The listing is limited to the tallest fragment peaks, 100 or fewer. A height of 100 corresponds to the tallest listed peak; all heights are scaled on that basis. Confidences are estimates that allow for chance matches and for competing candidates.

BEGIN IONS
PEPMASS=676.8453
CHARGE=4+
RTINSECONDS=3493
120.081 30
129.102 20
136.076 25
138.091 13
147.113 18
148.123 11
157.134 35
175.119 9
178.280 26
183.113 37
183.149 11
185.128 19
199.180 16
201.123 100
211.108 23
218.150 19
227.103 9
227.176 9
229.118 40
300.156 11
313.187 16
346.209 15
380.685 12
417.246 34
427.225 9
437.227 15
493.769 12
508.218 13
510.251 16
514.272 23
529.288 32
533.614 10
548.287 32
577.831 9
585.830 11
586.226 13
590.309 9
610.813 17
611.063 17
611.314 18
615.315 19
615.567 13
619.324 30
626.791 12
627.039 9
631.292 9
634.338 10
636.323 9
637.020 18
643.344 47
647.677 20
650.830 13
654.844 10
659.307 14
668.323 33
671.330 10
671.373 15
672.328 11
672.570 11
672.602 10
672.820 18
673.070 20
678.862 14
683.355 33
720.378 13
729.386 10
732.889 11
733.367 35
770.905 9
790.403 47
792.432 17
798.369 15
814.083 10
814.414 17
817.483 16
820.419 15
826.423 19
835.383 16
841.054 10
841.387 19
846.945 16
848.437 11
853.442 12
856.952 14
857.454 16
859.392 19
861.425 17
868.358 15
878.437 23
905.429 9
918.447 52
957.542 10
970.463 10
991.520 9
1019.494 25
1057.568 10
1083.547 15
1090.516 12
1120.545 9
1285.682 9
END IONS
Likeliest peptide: EVPEAPHEVLLALDATTGQNAMAQAK [confident, 99%]
Chemical formula: C116H190N32O40S
Theoretical neutral mass: 2703.3538 Da
Explained intensity: 33%
Bonds covered: 14 of 25
Source protein: Signal recognition particle receptor FtsY (ftsY, P51835)
Residues: 234-259
Observed mass: 2703.352 Da
Labelled peaks: 147.113 (y1) | 218.150 (y2) | 346.209 (y3) | 417.246 (y4) | 548.287 (y5) | 619.324 (y6) | 733.367 (y7) | 861.425 (y8) | 918.447 (y9) | 1019.494 (y10) | 510.251 (y10++) | 1120.545 (y11) | 229.118 (b2) | 380.685 (b7++) | 1285.682 (b12) | 643.344 (b12++) | 129.102 (y1-H2O) | 211.108 (b2-H2O) | 970.463 (b9-H2O) | 1083.547 (b10-H2O) | 634.338 (b12-H2O++) | 201.123 (a2) | 300.156 (internal ALD)

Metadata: The sample comes from Bacillus subtilis subsp. subtilis str. 168. Proteins were digested with trypsin. MS used: Orbitrap Fusion Lumos.